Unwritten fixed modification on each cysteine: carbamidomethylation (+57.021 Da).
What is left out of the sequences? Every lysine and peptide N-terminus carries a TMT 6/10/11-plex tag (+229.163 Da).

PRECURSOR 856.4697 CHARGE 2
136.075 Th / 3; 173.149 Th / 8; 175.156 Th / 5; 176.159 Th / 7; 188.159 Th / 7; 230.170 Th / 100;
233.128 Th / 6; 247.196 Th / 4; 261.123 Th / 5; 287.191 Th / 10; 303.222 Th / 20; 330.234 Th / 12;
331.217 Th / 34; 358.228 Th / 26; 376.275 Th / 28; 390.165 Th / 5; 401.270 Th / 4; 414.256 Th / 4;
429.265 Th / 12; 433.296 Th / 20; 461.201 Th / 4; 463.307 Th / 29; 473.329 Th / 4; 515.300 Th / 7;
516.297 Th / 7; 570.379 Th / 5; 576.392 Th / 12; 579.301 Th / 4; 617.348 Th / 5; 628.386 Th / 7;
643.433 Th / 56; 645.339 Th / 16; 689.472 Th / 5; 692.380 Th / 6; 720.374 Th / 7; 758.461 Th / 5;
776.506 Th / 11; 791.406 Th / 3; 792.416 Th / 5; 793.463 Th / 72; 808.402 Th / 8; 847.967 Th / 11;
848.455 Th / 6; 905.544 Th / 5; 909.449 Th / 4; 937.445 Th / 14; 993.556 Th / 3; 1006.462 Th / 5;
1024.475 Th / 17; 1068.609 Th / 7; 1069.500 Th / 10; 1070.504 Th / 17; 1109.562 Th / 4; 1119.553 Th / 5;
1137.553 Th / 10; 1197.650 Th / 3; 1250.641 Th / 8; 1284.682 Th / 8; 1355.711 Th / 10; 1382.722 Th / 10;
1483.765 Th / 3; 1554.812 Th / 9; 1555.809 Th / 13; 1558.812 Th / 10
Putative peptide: TPYEAYDPIGK
Probability: 0.99
Chemical formula: C74[13C]8H124N14[15N]2O23 | Backbone bonds with an ion: 7 of 10 | Order not shown by the fragments: P2-E4, P8-I9
Peaks accounted for:
136.075 Th / 3 = immonium Y; 173.149 Th / 8 = unknown; 175.156 Th / 5 = unknown; 176.159 Th / 7 = unknown; 188.159 Th / 7 = unknown; 230.170 Th / 100 = tag ion;
233.128 Th / 6 = unknown; 247.196 Th / 4 = unknown; 261.123 Th / 5 = unknown; 287.191 Th / 10 = unknown; 303.222 Th / 20 = a1; 330.234 Th / 12 = unknown;
331.217 Th / 34 = b1; 358.228 Th / 26 = unknown; 376.275 Th / 28 = y1; 390.165 Th / 5 = int PYE; 401.270 Th / 4 = unknown; 414.256 Th / 4 = unknown;
429.265 Th / 12 = unknown; 433.296 Th / 20 = y2; 461.201 Th / 4 = int PYEA; 463.307 Th / 29 = unknown; 473.329 Th / 4 = unknown; 515.300 Th / 7 = unknown;
516.297 Th / 7 = unknown; 570.379 Th / 5 = unknown; 576.392 Th / 12 = unknown; 579.301 Th / 4 = unknown; 617.348 Th / 5 = unknown; 628.386 Th / 7 = unknown;
643.433 Th / 56 = y4; 645.339 Th / 16 = unknown; 689.472 Th / 5 = unknown; 692.380 Th / 6 = a4; 720.374 Th / 7 = b4; 758.461 Th / 5 = y5;
776.506 Th / 11 = unknown; 791.406 Th / 3 = b5; 792.416 Th / 5 = unknown; 793.463 Th / 72 = unknown; 808.402 Th / 8 = unknown; 847.967 Th / 11 = unknown;
848.455 Th / 6 = unknown; 905.544 Th / 5 = unknown; 909.449 Th / 4 = unknown; 937.445 Th / 14 = unknown; 993.556 Th / 3 = unknown; 1006.462 Th / 5 = unknown;
1024.475 Th / 17 = unknown; 1068.609 Th / 7 = unknown; 1069.500 Th / 10 = b7; 1070.504 Th / 17 = unknown; 1109.562 Th / 4 = unknown; 1119.553 Th / 5 = unknown;
1137.553 Th / 10 = unknown; 1197.650 Th / 3 = unknown; 1250.641 Th / 8 = unknown; 1284.682 Th / 8 = unknown; 1355.711 Th / 10 = unknown; 1382.722 Th / 10 = unknown;
1483.765 Th / 3 = unknown; 1554.812 Th / 9 = unknown; 1555.809 Th / 13 = unknown; 1558.812 Th / 10 = unknown
Looks chimeric with: QASEYESLISK [z=2] - 429.265 [b2], 463.307 [y2], 516.297 [b3], 576.392 [y3], 645.339 [b4], 689.472 [y4], 776.506 [y5], 808.402 [b5], 905.544 [y6], 937.445 [b6], 1024.475 [b7], 1068.609 [y7], 1137.553 [b8], 1197.650 [y8], 1250.641 [b9], 1284.682 [y9]

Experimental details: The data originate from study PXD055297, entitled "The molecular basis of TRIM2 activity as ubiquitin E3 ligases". The study's record names Homo sapiens and Mus musculus. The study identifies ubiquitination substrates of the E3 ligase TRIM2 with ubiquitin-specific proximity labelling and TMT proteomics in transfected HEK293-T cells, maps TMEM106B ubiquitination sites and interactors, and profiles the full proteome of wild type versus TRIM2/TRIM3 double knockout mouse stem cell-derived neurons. Sample conditions: method: TMT isobaric labelling, high pH reversed-phase fractionation, nanoLC-MS/MS DDA; fraction: fraction 11. Proteolytic enzyme: trypsin. Dissociation method: HCD.